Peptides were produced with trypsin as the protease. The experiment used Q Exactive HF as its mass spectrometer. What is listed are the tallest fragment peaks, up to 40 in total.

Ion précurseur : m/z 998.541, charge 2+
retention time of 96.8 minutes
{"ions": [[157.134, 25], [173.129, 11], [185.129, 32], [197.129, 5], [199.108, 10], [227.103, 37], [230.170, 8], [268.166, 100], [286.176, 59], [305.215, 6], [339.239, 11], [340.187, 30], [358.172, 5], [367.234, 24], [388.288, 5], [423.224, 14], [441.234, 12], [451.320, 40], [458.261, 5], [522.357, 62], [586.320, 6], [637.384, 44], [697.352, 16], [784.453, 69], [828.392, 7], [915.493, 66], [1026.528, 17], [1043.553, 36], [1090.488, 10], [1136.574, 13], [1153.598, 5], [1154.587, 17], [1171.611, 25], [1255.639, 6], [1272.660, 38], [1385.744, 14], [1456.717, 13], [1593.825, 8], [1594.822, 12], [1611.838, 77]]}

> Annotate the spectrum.
y1 = 451.320, y2 = 522.357, y3 = 637.384, y4 = 784.453, y5 = 915.493, y6 = 1043.553, y7 = 1171.611, y8 = 1272.660, y9 = 1385.744, y11 = 1611.838, b2 = 185.129, b3 = 286.176, y6-NH3 = 1026.528, y7-H2O = 1153.598, y7-NH3 = 1154.587, y8-NH3 = 1255.639, y11-H2O = 1593.825, y11-NH3 = 1594.822, b3-H2O = 268.166, b4-H2O = 367.234, b13-H2O = 1456.717, a2 = 157.134, internal-VP = 197.129, internal-PE-CO = 199.108, internal-PE = 227.103, internal-PEL = 340.187, internal-TQQ = 358.172, internal-PELT = 441.234, internal-PELTQQ = 697.352, cleaved tag = 305.215

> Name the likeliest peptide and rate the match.
ALTVPELTQQMFDAK(tmtpro)
Confidence in the match: 99%

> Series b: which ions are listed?
b2 and b3.